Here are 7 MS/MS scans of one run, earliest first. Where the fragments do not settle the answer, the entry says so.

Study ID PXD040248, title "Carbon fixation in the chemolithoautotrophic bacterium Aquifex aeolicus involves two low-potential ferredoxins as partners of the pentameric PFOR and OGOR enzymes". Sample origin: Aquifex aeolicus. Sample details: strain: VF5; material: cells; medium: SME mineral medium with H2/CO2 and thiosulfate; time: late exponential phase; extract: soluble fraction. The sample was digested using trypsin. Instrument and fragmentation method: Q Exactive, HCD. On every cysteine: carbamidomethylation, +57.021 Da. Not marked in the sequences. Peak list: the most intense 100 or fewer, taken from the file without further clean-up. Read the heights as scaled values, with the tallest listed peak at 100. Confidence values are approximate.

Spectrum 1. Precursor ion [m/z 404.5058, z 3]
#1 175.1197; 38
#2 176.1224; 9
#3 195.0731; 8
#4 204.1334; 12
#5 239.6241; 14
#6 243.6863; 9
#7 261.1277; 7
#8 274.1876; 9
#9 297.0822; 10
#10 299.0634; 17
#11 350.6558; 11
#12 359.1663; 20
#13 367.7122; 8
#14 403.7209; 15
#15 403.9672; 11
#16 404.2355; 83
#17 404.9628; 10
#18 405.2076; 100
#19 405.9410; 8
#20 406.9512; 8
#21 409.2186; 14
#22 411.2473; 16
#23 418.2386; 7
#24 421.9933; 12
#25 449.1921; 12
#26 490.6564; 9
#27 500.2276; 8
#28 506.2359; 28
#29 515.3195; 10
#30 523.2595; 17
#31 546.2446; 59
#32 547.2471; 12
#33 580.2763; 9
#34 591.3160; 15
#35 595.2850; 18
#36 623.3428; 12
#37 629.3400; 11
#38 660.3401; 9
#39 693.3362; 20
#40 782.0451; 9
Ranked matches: {"SRDFCPNCR": 0.90}
Modifications: only the fixed ones
Protein's organism: Aquifex aeolicus
Residues whose order the peaks leave open: S1-D3, N7-C8
Assigned peaks: 546.24 = y4, 175.12 = y1, 506.24 = b4, 359.17 = b3, 547.25 = y4+i, 449.19 = y3, 176.12 = y1+i

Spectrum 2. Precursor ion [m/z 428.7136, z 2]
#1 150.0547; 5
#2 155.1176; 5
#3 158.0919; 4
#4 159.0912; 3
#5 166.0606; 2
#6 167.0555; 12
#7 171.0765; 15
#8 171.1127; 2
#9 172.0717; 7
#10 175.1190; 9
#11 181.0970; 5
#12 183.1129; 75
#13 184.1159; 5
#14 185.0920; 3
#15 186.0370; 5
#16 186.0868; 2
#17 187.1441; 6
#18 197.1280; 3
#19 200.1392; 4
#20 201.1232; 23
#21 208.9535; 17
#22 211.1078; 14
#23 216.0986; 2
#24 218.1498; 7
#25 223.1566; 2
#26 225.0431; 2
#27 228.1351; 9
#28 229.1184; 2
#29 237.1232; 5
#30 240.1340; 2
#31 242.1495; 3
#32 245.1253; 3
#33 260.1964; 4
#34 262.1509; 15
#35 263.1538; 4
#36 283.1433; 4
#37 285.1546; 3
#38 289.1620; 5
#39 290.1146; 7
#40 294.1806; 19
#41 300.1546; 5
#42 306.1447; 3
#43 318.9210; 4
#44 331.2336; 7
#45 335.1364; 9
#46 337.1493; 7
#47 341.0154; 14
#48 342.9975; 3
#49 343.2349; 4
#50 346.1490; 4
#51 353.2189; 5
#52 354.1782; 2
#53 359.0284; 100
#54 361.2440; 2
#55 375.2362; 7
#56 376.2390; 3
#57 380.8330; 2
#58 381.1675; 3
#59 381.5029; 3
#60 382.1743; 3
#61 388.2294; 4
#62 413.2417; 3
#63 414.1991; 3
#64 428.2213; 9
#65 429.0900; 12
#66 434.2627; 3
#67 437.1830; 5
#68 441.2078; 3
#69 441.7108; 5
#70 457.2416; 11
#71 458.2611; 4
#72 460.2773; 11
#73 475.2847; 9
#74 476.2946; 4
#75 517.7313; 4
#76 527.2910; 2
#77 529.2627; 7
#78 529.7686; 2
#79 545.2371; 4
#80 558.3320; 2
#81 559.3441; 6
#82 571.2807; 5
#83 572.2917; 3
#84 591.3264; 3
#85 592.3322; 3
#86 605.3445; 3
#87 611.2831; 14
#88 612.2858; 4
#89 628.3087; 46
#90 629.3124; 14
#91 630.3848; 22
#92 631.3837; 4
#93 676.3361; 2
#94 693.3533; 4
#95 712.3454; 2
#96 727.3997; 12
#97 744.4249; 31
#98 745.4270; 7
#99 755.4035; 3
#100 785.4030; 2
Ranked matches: {"EVGNYFK": 0.60, "another sequence or form": 0.40}
Assigned peaks: 628.31 = y5, 201.12 = a2, 294.18 = y2, 211.11 = b2-18, 629.31 = y5+i, 611.28 = y5-17, 457.24 = y3, 571.28 = y4, 612.29 = y5-17+i, 545.24 = b5-18, 306.14 = y5-17^2, 229.12 = b2
Apparently also in the isolation window: INAVELAK (2+), giving 218.15 = y2, 228.14 = b2, 331.23 = y3, 460.28 = y4, 559.34 = y5, 630.38 = y6, 744.42 = y7

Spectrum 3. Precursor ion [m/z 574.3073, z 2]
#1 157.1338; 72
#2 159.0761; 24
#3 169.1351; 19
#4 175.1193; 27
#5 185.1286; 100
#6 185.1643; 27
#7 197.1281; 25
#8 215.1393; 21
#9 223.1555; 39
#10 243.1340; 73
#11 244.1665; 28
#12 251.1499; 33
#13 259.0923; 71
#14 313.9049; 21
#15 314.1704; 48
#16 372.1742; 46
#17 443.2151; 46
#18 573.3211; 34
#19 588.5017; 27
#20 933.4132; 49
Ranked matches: none found

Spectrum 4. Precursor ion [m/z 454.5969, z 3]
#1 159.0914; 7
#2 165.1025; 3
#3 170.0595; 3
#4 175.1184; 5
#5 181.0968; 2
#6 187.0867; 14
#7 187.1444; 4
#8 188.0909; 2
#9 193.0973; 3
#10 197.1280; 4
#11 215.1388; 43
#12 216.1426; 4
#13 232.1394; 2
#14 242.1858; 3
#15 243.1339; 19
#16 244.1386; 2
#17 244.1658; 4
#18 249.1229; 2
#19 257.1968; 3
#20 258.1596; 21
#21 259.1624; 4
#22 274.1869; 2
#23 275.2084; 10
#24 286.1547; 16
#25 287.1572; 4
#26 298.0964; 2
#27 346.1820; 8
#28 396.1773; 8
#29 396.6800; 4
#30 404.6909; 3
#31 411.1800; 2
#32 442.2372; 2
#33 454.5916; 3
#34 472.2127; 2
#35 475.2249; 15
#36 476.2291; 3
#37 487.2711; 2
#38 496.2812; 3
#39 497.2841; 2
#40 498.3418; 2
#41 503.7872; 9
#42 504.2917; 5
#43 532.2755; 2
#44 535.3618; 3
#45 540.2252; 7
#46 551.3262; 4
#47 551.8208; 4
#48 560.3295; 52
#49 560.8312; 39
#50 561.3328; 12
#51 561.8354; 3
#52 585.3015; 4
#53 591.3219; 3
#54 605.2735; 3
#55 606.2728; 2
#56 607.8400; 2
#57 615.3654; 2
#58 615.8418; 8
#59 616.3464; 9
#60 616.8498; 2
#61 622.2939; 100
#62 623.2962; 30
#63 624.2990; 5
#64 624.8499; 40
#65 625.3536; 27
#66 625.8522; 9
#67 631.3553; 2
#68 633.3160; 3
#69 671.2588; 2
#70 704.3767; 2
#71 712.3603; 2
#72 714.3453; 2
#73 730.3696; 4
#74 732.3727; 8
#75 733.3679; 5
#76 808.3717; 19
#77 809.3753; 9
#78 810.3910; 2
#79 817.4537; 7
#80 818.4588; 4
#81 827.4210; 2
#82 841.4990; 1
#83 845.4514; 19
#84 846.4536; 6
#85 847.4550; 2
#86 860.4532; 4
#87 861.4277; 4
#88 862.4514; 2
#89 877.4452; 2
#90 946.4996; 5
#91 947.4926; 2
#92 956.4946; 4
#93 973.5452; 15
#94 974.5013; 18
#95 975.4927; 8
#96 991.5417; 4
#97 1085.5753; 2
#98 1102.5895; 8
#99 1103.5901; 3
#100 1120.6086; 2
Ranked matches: {"LELGREEFLKK": 0.85, "another sequence or form": 0.15}
Modifications: none
Protein's organism: Aquifex aeolicus
Residues whose order the peaks leave open: G4-E7
Assigned peaks: 560.33 = y9^2, 215.14 = a2, 624.85 = y10^2, 560.83 = y9^2+i, 625.35 = y10^2+i, 243.13 = b2, 974.50 = b8, 561.33 = y9^2+2i, 275.21 = y2, 503.79 = y8^2, 625.85 = y10^2+2i, 616.35 = y10-18^2+i, 615.84 = y10-18^2, 504.29 = y8^2+i, 946.50 = a8, 551.82 = y9-17^2, 551.33 = b5-18, 216.14 = a2+i, 956.49 = b8-18, 257.20 = y2-18, 535.36 = y4, 561.84 = y9^2+3i, 616.85 = y10-18^2+2i, 244.14 = b2+i, 810.39 = b7-17, 827.42 = b7, 472.21 = int. GREE

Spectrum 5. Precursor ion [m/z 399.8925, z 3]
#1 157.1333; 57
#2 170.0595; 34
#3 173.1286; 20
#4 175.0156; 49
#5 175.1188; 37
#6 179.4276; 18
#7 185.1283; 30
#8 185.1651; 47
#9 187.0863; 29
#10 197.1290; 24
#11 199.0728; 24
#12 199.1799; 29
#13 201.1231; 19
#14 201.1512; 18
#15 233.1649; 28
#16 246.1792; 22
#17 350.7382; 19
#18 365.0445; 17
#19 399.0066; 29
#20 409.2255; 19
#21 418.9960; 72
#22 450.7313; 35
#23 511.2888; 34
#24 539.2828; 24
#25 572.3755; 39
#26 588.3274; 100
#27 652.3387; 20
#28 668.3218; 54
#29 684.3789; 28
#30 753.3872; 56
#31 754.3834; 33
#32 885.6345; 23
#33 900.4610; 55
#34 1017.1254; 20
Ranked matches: {"IALFTDSFRK": 0.85, "another sequence or form": 0.15}
Modifications: none
Protein's organism: Aquifex aeolicus
Residues whose order the peaks leave open: I1-A2, D6-K10
Assigned peaks: 157.13 = a2, 753.39 = y6, 900.46 = y7, 450.73 = y7^2, 185.13 = b2, 652.34 = y5

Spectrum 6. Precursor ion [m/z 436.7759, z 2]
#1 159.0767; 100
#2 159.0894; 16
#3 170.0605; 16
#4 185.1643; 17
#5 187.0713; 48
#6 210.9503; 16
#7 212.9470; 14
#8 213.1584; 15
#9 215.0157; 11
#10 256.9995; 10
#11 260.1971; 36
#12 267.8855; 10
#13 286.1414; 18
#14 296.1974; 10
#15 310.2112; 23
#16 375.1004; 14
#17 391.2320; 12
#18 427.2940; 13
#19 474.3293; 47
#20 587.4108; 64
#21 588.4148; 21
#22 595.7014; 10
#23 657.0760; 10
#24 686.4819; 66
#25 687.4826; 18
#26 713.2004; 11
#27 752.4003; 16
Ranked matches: {"GEIVLTIK": 0.35, "GEVILTIK": 0.05, "another sequence or form": 0.60}
These differ by one swap of neighbours.
Assigned peaks under the best match: 159.08 = a2, 686.48 = y6, 187.07 = b2, 474.33 = y4, 260.20 = y2, 687.48 = y6+i, 185.16 = int. IV-28, 213.16 = int. IV, 427.29 = int. IVLT

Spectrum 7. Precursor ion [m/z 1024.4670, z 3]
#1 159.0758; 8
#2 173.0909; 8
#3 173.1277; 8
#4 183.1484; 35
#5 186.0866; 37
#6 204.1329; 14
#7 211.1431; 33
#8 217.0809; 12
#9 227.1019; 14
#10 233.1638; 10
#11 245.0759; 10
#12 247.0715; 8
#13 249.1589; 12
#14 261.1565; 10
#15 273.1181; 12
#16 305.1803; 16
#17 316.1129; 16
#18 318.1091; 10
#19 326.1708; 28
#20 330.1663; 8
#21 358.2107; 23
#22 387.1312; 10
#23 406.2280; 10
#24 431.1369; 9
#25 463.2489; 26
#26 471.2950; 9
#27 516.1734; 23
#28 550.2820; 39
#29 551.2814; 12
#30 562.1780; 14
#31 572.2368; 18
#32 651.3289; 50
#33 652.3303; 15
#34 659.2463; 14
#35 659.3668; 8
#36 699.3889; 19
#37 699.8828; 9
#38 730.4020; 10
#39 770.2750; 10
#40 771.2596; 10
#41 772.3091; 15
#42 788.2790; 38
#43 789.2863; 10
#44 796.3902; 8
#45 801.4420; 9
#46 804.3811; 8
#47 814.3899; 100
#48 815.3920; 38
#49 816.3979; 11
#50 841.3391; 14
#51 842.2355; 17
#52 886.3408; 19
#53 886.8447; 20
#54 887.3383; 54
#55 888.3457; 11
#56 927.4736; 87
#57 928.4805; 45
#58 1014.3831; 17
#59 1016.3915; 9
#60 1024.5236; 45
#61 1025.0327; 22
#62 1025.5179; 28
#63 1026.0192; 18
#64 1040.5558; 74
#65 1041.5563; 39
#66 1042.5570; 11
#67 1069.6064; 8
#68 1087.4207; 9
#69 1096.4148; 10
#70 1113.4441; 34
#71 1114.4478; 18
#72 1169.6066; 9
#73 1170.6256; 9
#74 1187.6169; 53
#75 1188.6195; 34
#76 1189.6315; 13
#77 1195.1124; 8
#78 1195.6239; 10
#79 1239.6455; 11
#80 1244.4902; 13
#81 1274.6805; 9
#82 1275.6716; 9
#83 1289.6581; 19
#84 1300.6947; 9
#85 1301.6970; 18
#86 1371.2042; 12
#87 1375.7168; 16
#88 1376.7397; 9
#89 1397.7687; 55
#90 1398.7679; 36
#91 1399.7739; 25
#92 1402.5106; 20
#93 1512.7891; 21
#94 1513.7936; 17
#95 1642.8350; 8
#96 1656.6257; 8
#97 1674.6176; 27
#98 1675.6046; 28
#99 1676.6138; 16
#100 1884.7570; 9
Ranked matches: unidentified